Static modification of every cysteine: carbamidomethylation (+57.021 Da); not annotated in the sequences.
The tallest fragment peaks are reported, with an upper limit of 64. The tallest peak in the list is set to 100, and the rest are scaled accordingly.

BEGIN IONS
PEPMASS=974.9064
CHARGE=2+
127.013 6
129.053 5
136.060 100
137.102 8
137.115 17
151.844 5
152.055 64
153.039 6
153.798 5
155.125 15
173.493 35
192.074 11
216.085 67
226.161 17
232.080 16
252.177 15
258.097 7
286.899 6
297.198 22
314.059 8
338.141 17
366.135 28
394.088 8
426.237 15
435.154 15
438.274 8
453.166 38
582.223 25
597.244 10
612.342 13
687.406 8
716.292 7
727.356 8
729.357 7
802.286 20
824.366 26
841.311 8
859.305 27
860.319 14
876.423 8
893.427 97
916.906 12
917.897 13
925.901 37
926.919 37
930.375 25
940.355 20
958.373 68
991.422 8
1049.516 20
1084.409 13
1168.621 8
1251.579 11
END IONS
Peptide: [Acetyl]-ADHSFSDGVPS[Phospho]DSVEAAK[Label:13C(6)15N(2)] 98%
Modified residues: acetylation on the N-terminus, phosphorylation on S11 and a heavy SILAC label on K18; Calculated mass: 1947.7979 Da; Explained intensity: 51%; Cleavages seen: 11 of 17; Source protein: Nucleosome assembly protein 1-like 4 (NAP1L4, Q99733); Position in protein: 2-19; Precursor neutral mass: 1947.798 Da; Residues the ladder does not order: A1-H3, F5-D7, P10-S11, S13-V14
Assignments:
137.115 y1-H2O
155.125 y1
226.161 y2
297.198 y3
338.141 a3
366.135 b3
426.237 y4
435.154 b4-H2O
453.166 b4
582.223 b5-H2O
612.342 y6
727.356 y7
802.286 b7
859.305 b8
860.319 b8 iso1
893.427 y9-H3PO4
925.901 prec-H3PO4(2+)
930.375 a9
940.355 b9-H2O
958.373 b9
1049.516 y11-H3PO4
1251.579 y13-H3PO4

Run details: In terms of species, the sample is from Homo sapiens. The measurements were made on Orbitrap Fusion.